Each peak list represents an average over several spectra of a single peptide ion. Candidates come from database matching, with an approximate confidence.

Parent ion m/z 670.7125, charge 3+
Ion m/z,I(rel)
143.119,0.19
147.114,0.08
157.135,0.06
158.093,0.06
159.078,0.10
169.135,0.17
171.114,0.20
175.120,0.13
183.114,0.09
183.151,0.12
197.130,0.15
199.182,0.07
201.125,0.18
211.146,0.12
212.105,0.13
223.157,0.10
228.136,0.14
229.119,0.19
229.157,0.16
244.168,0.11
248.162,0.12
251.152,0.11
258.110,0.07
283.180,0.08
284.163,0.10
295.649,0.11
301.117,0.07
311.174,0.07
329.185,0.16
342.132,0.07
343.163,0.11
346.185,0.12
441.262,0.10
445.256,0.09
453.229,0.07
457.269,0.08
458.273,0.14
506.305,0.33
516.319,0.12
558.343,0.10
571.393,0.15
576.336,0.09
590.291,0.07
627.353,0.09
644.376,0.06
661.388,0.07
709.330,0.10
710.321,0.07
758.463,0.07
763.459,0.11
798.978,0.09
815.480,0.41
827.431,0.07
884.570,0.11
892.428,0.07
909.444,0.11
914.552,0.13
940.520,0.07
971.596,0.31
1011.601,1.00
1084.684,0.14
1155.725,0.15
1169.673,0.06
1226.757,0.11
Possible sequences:
  LDNAAADLAAISGQKPLITK (prob. 99%)
Chemical formula: C88H152N24O29
Calculated monoisotopic mass: 2009.1157 Da
Explained intensity: 29%
Cleavages seen: 12 of 19
Protein: Large ribosomal subunit protein uL5 (rplE, P62399)
Position in protein: 50-69
Organism: Escherichia coli
Annotated peaks: 147.114 is y1 +K | 248.162 is y2 +T | 571.393 is y5 +PLI | 884.570 is y8 +GQK | 971.596 is y9 +S | 1084.684 is y10 +I | 1155.725 is y11 +A | 1226.757 is y12 +A | 763.459 is y15++ +ADL | 798.978 is y16++ +A | 229.119 is b2 +LD | 343.163 is b3 +N | 229.157 is y4-NH3++ | 940.520 is y19-NH3++ | 909.444 is b10-NH3 | 201.125 is a2 | 258.110 is internal AAD | 301.117 is internal DNA | 329.185 is internal AISG

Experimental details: The sample originates from Escherichia coli. MS/MS fragmentation: HCD.